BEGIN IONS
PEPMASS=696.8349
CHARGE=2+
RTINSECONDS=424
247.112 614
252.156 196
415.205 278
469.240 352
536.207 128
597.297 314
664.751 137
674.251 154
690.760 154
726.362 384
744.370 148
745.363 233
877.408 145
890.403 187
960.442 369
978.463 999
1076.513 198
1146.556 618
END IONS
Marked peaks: 247.112 -> y2, 415.205 -> y4, 469.240 -> b5, 597.297 -> b6, 726.362 -> b7-H2O, 744.370 -> b7, 890.403 -> b8-NH3, 960.442 -> b9-H2O, 978.463 -> b9, 1146.556 -> b11
Rank 1: TPAAQQFYAPAPM, probability 90%
PTMs: none
Elemental formula: C64H93N15O18S
Monoisotopic mass: 1391.6544 Da
Precursor mass error: +0.6 ppm
Backbone bonds with an ion: 5 of 12
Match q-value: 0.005
Neutral mass: 1391.655 Da

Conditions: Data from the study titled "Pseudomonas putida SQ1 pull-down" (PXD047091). The sample originates from Pseudomonas putida. The proteins underwent trypsin digestion. Mass spectrometer: Bruker Daltonics timsTOF series.